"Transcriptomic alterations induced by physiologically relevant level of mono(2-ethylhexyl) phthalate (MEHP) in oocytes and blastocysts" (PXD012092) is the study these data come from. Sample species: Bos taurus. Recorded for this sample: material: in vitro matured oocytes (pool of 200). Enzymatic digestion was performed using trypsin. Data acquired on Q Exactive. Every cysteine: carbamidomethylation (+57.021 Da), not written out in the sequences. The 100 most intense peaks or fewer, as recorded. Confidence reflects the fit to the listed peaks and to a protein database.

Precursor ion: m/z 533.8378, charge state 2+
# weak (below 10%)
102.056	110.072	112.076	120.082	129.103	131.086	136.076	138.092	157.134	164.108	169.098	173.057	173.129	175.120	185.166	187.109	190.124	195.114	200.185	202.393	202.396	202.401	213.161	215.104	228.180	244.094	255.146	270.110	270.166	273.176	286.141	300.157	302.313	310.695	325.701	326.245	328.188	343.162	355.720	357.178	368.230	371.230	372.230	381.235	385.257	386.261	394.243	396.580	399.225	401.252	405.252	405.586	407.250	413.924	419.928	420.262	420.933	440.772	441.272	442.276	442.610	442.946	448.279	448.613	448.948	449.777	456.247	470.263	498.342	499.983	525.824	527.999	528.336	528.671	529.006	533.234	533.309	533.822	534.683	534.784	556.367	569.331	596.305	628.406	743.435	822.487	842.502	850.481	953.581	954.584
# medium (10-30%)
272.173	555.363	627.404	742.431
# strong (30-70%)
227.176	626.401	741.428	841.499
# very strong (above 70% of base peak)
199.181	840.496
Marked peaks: 175.120: y1 +R | 272.173: y2 +P | 385.257: y3 +I | 498.342: y4 +L | 555.363: y5 +G | 626.401: y6 +A | 741.428: y7 +D | 840.496: y8 +V | 953.581: y9 +I | 227.176: b2 +LI | 326.245: b3 +V | 441.272: b4 +D | 569.331: b6 +AG | 255.146: y2-NH3 | 368.230: y3-NH3 | 822.487: y8-H2O | 199.181: a2 | 185.166: int IV-CO | 187.109: int VD-CO | 213.161: int IV | 215.104: int VD | 244.094: int DAG | 286.141: int VDA | 328.188: int IVD | 343.162: int VDAG | 357.178: int DAGL | 399.225: int IVDA | 200.185: a2 iso1 | 228.180: b2 iso1 | 273.176: y2 iso1 | 386.261: y3 iso1 | 556.367: y5 iso1 | 627.404: y6 iso1 | 628.406: y6 iso2 | 742.431: y7 iso1 | 743.435: y7 iso2 | 841.499: y8 iso1 | 842.502: y8 iso2 | 954.584: y9 iso1
Best candidate: LIVDAGLIPR, very strong
Modifications: none | Molecular formula: C49H87N13O13 | Calculated monoisotopic mass: 1065.6546 Da | Intensity explained: 80% | Bonds covered: 9 of 9 | Species: Bos taurus | Residues whose order the peaks leave open: none